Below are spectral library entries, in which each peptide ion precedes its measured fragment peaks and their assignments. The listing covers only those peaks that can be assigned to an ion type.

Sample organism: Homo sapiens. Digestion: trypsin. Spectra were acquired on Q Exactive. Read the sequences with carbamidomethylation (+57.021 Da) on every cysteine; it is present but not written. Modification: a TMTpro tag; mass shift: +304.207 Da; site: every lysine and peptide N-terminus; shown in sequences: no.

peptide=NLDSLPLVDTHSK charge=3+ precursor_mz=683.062
1372.766:15 b10
1354.763:7 b10-H2O
1271.719:25 b9
1200.693:29 y8
1156.695:10 b8
1103.638:5 y7
1057.623:26 b7
990.556:12 y6
891.486:32 y5
873.476:4 y5-H2O
847.486:100 b5
829.474:15 b5-H2O
819.490:15 a5
776.460:17 y4
755.417:1 b11^2
734.401:38 b4
716.390:13 b4-H2O
706.407:1 a4
700.907:1 y10^2
675.411:30 y3
663.348:2 internal PLVDTH
657.400:3 y3-H2O
647.369:23 b3
600.850:6 y8^2
538.353:66 y2
532.341:3 b2
526.289:2 internal PLVDT
520.342:1 y2-H2O
504.347:2 a2
495.781:1 y6^2
451.320:26 y1
446.245:2 y5^2
425.240:13 internal PLVD
419.258:6 b1
388.733:6 y4^2
379.726:3 y4-H2O^2
338.209:5 y3^2
305.213:4 cleaved tag
Probability correct: 99%